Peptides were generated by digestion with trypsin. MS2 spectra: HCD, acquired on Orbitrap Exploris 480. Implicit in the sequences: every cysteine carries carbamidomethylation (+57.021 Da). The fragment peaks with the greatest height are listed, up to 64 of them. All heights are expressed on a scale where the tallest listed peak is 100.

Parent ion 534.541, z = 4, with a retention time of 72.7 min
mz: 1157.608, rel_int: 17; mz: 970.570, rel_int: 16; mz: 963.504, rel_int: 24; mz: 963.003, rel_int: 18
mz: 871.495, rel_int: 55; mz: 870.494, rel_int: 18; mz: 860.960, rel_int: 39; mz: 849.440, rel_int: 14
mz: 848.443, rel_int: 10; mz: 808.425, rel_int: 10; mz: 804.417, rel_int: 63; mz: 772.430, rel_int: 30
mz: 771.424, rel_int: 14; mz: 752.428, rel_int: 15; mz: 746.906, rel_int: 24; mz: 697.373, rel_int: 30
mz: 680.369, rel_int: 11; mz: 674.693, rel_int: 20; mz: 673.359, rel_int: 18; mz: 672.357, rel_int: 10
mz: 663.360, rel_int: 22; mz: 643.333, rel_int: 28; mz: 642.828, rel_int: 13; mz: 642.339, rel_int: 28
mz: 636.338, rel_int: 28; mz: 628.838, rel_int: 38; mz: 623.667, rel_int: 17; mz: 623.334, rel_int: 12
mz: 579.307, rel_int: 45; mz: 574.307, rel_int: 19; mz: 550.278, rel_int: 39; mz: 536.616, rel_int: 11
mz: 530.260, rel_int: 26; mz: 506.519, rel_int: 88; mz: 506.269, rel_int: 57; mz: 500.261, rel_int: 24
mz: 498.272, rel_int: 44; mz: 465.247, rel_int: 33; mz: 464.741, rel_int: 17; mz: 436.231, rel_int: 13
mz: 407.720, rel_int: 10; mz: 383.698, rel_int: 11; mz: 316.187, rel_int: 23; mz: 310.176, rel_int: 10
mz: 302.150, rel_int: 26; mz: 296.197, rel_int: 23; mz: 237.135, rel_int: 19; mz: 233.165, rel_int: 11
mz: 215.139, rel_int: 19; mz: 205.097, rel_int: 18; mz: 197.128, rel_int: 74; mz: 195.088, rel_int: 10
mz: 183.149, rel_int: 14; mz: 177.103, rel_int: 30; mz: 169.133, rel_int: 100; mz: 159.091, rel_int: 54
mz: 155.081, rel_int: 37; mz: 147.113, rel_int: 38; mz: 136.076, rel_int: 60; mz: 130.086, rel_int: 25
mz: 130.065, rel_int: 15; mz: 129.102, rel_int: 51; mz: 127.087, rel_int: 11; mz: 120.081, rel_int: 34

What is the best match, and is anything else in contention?
LPGFIDVHVHVREPGATYK
Confidence in the match: near certain
Competing matches: nothing close

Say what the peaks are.
506.519 → y18^4 isotope
804.417 → y14^2
136.076 → immonium Y
506.269 → y18^4
129.102 → y1-H2O
579.307 → y10^2
498.272 → y13^3
860.960 → y15^2
628.838 → y11^2
147.113 → y1
120.081 → immonium F
465.247 → y12^3
697.373 → y12^2
642.339 → y17^3
636.338 → y6
530.260 → int. PGFID
302.150 → int. PGF
130.086 → y1-NH3
963.504 → y17^2 isotope
746.906 → y13^2
674.693 → y18^3
574.307 → y15^3
963.003 → y17^2
1157.608 → y10
623.667 → y16^3 isotope
183.149 → a2
623.334 → y16^3
536.616 → y14^3
310.176 → y2